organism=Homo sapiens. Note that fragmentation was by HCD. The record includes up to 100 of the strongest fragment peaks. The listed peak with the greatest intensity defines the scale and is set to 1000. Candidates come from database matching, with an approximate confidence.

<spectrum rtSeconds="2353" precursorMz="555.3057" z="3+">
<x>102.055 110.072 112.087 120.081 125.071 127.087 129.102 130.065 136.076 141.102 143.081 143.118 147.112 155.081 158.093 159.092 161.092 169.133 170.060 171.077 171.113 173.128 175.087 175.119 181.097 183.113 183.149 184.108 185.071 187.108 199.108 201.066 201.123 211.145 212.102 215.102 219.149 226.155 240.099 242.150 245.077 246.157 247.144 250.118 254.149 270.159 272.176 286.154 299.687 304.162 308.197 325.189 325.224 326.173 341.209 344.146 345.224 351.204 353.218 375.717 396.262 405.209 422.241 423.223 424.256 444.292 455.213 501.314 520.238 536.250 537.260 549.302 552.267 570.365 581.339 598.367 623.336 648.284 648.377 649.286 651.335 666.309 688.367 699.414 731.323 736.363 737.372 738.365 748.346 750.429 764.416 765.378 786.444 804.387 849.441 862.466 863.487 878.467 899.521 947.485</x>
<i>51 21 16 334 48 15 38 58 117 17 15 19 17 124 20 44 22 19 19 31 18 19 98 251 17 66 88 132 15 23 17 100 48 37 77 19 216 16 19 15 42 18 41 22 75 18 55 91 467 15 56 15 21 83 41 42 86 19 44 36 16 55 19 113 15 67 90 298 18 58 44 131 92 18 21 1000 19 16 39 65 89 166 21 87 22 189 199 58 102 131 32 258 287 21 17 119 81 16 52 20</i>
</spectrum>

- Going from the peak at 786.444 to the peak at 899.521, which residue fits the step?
  The observed gap, 113.077, agrees with the residue mass of leucine or isoleucine (L/I), 113.084.

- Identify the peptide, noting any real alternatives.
  NPPIDEVISTPGVVAR
Estimated probability: 0.99

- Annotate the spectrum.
  102.055 is Imm-E | 112.087 is Imm-R-NH3 | 127.087 is internal-PG-CO | 143.118 is internal-VA-CO | 155.081 is internal-PG | 158.093 is y1-NH3 | 171.113 is internal-VA | 173.128 is internal-IS-CO | 175.119 is y1 | 181.097 is internal-TP-H2O | 183.113 is internal-IS-H2O | 183.149 is internal-PI-CO | 184.108 is a2 | 199.108 is internal-TP | 201.123 is internal-IS | 211.145 is internal-PI | 212.102 is b2 | 245.077 is internal-DE | 246.157 is y2 | 254.149 is internal-PGV | 299.687 is y6(2+) | 308.197 is internal-PPI | 326.173 is internal-PID | 341.209 is y7-H2O(2+) | 344.146 is internal-DEV | 345.224 is y3 | 353.218 is internal-PGVV | 405.209 is b4-NH3 | 422.241 is b4 | 423.223 is internal-PPID | 424.256 is internal-PGVVA | 444.292 is y4 | 455.213 is internal-PIDE | 501.314 is y5 | 520.238 is b5-NH3 | 537.260 is b5 | 549.302 is p-H2O(3+) | 552.267 is internal-PPIDE | 581.339 is y6-NH3 | 598.367 is y6 | 649.286 is b6-NH3 | 651.335 is internal-PPIDEV | 666.309 is b6 | 699.414 is y7 | 748.346 is b7-NH3 | 765.378 is b7 | 786.444 is y8 | 878.467 is b8 | 899.521 is y9 | 947.485 is b9-H2O